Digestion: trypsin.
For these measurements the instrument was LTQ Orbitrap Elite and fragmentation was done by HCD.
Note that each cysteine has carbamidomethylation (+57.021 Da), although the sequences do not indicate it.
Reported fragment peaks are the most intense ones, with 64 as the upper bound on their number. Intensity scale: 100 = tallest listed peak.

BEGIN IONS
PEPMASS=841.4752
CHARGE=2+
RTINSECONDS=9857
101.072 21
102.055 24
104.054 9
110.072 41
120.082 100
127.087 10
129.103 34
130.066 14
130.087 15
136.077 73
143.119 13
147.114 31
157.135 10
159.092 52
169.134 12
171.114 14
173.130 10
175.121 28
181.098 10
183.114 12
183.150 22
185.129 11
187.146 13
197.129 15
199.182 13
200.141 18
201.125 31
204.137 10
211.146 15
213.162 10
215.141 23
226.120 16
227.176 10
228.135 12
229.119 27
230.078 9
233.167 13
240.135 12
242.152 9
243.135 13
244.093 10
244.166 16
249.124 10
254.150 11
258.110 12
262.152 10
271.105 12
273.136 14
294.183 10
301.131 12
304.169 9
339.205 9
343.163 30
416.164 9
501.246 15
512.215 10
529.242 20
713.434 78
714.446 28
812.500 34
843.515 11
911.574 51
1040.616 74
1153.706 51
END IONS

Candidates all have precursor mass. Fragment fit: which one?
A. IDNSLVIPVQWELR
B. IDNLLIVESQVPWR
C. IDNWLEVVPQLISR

C: IDNWLEVVPQLISR.

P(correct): 0.99
Peak labels: 101.072 = immonium Q, 102.055 = immonium E, 159.092 = immonium W, 175.121 = y1, 201.125 = a2, 229.119 = b2, 262.152 = y2, 339.205 = internal PQL, 343.163 = b3, 501.246 = a4, 512.215 = b4-NH3, 529.242 = b4, 713.434 = y6, 812.500 = y7, 911.574 = y8, 1040.616 = y9, 1153.706 = y10